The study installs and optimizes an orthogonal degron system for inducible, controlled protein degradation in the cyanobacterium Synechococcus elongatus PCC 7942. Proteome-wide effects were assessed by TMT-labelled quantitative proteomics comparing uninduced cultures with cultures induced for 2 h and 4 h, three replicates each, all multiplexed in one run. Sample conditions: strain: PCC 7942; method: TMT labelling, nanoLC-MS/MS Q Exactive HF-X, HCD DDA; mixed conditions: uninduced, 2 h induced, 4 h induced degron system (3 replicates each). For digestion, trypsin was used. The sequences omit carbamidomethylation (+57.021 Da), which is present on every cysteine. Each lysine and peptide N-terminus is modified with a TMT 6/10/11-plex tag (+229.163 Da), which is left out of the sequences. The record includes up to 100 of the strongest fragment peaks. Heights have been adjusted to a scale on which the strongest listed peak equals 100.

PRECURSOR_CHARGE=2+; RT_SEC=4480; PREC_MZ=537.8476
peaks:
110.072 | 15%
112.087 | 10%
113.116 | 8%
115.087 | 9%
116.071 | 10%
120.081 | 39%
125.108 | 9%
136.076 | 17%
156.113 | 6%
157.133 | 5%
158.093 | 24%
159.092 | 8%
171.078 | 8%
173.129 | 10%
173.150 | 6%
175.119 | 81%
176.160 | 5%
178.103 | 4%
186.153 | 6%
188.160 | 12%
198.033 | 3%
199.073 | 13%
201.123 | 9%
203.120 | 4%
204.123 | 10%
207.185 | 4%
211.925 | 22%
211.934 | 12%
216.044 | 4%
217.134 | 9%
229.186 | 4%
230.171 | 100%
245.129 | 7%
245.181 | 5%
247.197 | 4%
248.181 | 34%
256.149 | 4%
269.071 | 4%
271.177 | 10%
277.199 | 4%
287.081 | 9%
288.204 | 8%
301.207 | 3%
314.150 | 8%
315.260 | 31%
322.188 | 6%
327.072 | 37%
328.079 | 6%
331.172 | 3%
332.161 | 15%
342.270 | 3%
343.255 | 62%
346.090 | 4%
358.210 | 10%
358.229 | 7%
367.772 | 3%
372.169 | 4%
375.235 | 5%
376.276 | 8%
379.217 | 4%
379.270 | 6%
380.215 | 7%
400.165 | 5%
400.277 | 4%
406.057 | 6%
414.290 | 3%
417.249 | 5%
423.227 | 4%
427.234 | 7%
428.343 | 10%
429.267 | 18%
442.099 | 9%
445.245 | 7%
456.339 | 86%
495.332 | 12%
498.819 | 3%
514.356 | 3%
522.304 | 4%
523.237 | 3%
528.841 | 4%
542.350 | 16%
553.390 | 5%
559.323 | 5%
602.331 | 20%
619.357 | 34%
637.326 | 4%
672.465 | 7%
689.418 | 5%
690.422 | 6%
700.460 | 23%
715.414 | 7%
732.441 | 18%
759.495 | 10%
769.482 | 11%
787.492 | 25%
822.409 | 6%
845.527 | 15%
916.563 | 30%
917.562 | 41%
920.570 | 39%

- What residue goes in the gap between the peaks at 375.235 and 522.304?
  A gap of 147.069 fits phenylalanine (F), residue mass 147.068.

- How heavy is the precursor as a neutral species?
  Taking the proton mass 1.00728 off the m/z and then multiplying by 2 gives 1073.681 Da.

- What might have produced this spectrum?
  {"LLPFSLR": "99%"}

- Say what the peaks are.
  * 112.09 = R-NH3 immonium
* 120.08 = F immonium
* 158.09 = y1-NH3
* 175.12 = y1
* 230.17 = whole tag
* 271.18 = y2-NH3
* 288.20 = y2
* 314.15 = int. PFS-H2O
* 315.26 = a1
* 332.16 = int. PFS
* 343.26 = b1
* 358.21 = y3-NH3
* 375.24 = y3
* 428.34 = a2
* 445.25 = int. LPFS
* 456.34 = b2
* 522.30 = y4
* 528.84 = p-H2O^2+
* 553.39 = b3
* 602.33 = y5-NH3
* 619.36 = y5
* 672.47 = a4
* 700.46 = b4
* 715.41 = y6-NH3
* 732.44 = y6
* 759.50 = a5
* 769.48 = b5-H2O
* 787.49 = b5

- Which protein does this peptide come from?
  DUF3291 domain-containing protein (Synpcc7942_2103, Q31LD6), residues 20 to 26.

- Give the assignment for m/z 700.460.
  Ion b4 is the peak at m/z 700.460: the first 4 residues (LLPF), charge 1+.

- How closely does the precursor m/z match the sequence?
  The error is +0.6 ppm relative to the theoretical m/z of 537.8473.

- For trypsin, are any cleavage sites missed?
  The peptide contains none.